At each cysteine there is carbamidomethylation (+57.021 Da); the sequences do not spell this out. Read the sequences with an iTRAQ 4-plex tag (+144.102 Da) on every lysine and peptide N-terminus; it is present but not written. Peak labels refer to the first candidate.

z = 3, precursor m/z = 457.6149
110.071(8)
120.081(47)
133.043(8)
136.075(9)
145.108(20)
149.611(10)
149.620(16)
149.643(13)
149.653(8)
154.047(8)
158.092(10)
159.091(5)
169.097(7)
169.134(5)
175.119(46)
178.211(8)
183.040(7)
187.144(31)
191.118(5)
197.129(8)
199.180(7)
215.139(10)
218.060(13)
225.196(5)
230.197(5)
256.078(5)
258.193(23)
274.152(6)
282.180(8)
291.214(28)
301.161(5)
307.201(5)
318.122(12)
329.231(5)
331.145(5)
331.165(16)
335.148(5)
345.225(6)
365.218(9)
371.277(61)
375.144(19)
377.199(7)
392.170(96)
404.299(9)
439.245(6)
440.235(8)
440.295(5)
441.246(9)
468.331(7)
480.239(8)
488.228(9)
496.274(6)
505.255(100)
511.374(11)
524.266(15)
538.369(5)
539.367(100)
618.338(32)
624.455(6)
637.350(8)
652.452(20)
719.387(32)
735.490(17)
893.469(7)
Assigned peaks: imm(C(cam)) at 133.043, tag ion at 145.108, y1-17 at 158.092, PA internal at 169.097, y1 at 175.119, IT-28 internal at 187.144, IT-18 internal at 197.129, IT internal at 215.139, GC internal at 218.060, a1 at 230.197, b1 at 258.193, LPA internal at 282.180, y5-17(2+) at 301.161, y2-17 at 318.122, LGC internal at 331.145, y2 at 335.148, b2 at 371.277, y3-17 at 375.144, y3 at 392.170, b3 at 468.331, y4-17 at 488.228, y4 at 505.255, a4 at 511.374, b4 at 539.367, y5 at 618.338, a5 at 624.455, b5 at 652.452, y6 at 719.387, b6-18 at 735.490
Best candidate: LLPAITILGCR - very strong, 99%
Chemical formula: C59[13C]3H111N16[15N]O15S; Monoisotopic mass: 1369.8237 Da; Precursor error: -0.6 ppm; Share of listed intensity explained: 69%; Bond coverage: 10 of 10; Measured neutral mass: 1369.823 Da

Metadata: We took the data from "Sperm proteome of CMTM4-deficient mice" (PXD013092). The sample originates from Mus musculus. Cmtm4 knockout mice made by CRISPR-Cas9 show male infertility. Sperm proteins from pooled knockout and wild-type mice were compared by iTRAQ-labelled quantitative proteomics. Conditions of this sample: material: sperm; itraq mix: Cmtm4 knockout and wild type. Protease for the digest: trypsin. The experiment used Q Exactive as its mass spectrometer.